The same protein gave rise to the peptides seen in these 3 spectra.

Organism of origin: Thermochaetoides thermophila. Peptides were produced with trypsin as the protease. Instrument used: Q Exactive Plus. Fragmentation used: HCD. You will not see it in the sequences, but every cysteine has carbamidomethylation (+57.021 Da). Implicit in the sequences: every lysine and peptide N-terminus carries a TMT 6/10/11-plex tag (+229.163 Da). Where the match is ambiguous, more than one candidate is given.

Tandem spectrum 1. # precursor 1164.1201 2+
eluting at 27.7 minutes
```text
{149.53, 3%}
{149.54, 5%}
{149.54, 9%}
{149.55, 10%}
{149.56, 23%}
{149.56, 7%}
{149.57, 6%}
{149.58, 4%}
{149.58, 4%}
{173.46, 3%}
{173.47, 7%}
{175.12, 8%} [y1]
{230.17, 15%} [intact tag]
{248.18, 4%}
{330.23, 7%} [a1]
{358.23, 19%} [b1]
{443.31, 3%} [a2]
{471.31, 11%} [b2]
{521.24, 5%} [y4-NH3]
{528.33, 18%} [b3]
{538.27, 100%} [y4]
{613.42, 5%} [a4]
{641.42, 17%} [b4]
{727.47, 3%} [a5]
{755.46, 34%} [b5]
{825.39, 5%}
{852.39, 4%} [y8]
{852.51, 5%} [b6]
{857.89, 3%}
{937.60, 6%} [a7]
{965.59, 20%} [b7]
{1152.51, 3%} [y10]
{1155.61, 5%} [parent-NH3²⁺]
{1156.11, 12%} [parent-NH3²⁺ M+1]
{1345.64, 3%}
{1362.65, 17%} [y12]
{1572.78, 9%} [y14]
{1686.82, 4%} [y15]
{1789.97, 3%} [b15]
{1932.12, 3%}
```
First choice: QIGINPIPLNWGAADPHER, 0.99

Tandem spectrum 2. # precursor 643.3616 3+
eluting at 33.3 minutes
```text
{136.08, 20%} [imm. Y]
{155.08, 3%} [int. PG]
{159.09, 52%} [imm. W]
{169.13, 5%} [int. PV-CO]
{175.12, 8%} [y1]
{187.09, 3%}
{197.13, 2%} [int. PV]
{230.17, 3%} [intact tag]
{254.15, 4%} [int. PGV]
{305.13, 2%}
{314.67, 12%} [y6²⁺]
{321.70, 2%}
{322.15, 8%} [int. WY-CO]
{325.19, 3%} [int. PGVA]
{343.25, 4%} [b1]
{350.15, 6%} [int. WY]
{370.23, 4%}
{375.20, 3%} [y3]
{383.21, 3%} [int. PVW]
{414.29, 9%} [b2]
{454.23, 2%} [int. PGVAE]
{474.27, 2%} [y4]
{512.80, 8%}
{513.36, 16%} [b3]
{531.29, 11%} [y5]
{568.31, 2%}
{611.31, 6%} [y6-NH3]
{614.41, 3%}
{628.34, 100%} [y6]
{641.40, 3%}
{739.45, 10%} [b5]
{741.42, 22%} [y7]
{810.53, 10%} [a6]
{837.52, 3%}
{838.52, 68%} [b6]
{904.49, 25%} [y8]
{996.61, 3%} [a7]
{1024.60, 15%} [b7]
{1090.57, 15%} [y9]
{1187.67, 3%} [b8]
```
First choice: IAVEPVWYLPGVAER, 0.90

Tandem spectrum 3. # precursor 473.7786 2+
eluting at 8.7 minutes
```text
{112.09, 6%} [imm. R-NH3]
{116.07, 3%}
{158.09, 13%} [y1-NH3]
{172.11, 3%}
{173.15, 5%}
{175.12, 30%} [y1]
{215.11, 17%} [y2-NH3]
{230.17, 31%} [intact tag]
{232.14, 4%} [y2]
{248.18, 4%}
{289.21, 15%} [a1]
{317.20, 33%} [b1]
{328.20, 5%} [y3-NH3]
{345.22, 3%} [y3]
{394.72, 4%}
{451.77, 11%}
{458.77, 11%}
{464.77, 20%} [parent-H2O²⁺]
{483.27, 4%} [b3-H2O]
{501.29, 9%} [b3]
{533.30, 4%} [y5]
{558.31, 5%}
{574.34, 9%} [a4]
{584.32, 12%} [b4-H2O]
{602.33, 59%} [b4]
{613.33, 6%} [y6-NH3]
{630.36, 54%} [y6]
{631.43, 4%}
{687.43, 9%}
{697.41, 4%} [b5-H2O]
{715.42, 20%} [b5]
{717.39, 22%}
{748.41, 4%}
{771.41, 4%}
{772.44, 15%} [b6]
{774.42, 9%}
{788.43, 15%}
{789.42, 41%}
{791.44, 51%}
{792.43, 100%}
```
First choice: SPSTIGR, 0.99

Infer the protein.
Uncharacterized protein (CTHT_0028760, G0S7T6, Chaetomium thermophilum).

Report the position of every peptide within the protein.
QIGINPIPLNWGAADPHER (108-126), SPSTIGR (134-140), IAVEPVWYLPGVAER (262-276).

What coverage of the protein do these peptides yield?
The peptides cover 41 of the 500 residues, i.e. 8%.